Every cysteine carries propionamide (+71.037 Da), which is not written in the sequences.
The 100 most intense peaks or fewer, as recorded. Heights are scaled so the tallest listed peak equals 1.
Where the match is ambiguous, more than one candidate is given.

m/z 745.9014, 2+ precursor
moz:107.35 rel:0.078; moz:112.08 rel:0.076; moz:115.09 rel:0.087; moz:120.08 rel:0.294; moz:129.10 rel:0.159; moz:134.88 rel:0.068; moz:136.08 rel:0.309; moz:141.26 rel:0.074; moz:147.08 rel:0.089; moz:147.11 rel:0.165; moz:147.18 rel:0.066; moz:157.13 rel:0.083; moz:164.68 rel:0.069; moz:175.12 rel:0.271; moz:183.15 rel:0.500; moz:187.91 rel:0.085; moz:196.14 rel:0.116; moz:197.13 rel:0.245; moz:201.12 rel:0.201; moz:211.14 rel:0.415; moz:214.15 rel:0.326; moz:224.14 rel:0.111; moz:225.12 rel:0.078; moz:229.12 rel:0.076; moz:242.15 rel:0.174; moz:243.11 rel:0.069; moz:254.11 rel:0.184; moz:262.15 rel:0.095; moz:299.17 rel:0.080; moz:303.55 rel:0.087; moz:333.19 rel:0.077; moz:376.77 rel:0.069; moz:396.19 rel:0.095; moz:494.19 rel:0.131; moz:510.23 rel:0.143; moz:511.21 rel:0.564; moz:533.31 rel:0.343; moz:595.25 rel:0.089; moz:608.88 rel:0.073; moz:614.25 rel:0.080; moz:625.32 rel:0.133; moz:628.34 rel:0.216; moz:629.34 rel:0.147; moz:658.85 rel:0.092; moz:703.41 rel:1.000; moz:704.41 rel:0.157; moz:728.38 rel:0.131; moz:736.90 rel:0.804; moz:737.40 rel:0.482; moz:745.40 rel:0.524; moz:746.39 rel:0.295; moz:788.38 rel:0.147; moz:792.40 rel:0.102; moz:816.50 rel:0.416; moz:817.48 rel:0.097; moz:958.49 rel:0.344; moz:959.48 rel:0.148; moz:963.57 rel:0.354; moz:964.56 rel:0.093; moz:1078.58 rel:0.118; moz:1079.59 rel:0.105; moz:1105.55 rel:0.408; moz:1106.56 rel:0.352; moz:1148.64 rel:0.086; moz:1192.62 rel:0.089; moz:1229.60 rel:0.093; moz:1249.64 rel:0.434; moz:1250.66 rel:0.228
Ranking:
#1 QLGNDFLGITVASR (prob. 99%)
Modifications: none
Chemical formula: C65H107N19O21
Precursor error: -0.4 ppm
Intensity explained: 52%
Precursor neutral mass: 1489.788 Da
Peak identities: 703.41 is y7 | 736.90 is precursor-H2O++ | 511.21 is b5-NH3 | 737.40 is precursor-H2O++ isotope | 1249.64 is y12 | 816.50 is y8 | 963.57 is y9 | 958.49 is b9 | 533.31 is y5 | 214.15 is a2 | 120.08 is F immonium | 175.12 is y1 | 201.12 is internal TV | 242.15 is b2 | 704.41 is y7 isotope | 510.23 is b5-H2O | 625.32 is y12++ | 1078.58 is y10 | 224.14 is b2-H2O | 1079.59 is y10 isotope | 396.19 is b4-NH3 | 262.15 is y2 | 1192.62 is y11 | 299.17 is b3 | 225.12 is b2-NH3 | 333.19 is y3

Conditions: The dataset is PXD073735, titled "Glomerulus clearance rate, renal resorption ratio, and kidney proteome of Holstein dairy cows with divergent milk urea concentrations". The biological source of the sample is Bos taurus. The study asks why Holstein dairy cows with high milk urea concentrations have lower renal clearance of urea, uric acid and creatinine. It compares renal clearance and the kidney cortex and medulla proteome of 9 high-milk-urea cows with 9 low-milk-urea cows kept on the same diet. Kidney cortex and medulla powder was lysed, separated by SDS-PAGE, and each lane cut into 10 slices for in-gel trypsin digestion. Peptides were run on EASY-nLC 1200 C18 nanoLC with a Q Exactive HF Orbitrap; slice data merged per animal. Protein cleavage by trypsin. For these measurements the instrument was Q Exactive HF.